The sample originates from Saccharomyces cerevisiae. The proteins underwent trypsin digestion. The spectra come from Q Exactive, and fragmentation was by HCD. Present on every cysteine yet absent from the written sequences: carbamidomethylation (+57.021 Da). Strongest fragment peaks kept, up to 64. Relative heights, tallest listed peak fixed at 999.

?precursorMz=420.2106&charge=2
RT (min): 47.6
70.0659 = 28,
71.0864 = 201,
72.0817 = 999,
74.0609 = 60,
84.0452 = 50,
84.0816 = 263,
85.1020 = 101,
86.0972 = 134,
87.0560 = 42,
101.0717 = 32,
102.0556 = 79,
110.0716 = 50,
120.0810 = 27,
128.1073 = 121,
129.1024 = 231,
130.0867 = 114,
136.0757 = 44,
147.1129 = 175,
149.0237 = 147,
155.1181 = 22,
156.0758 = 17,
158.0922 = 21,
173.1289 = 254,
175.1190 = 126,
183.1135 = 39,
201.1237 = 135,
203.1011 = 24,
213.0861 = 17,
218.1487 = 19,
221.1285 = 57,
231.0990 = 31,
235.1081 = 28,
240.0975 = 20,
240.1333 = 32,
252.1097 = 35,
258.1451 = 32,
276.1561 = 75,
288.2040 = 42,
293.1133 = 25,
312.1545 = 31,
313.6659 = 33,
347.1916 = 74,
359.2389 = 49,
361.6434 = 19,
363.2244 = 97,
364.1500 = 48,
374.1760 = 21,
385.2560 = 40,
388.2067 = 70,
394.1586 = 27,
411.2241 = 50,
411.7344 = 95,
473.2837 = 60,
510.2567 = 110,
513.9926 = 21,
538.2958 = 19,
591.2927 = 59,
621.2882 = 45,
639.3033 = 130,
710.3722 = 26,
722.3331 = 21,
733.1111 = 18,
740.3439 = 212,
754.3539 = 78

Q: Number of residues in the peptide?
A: It has 7 residues.

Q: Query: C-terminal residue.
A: K (lysine).

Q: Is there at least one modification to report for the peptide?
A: No modifications to list.

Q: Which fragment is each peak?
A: y1 +K 147.1129 | y2 +E 276.1561 | y3 +A 347.1916 | y4 +Y 510.2567 | y5 +E 639.3033 | y6 +T 740.3439 | b2 +VT 201.1237 | y1-H2O 129.1024 | y1-NH3 130.0867 | y2-H2O 258.1451 | y5-H2O 621.2882 | y6-H2O 722.3331 | b2-H2O 183.1135 | b3-H2O 312.1545 | a2 173.1289 | TE-CO internal 203.1011 | TE-H2O internal 213.0861 | TE internal 231.0990 | YA internal 235.1081 | EY internal 293.1133 | EYA internal 364.1500 | TEY internal 394.1586 | Imm-V 72.0817 | Imm-T 74.0609 | Imm-E-H2O 84.0452 | Imm-K-NH3 84.0816 | Imm-E 102.0556 | Imm-Y 136.0757

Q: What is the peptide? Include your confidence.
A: VTEYAEK
Reliability: 99%

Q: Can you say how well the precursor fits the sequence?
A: Taking 420.2109 as the calculated m/z, the error equals -0.7 ppm.

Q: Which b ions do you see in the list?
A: b2.

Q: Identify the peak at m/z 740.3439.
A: m/z 740.3439 is due to y6, that is, the last 6 residues (TEYAEK), charge 1+.

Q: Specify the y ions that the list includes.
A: y1, y2, y3, y4, y5 and y6.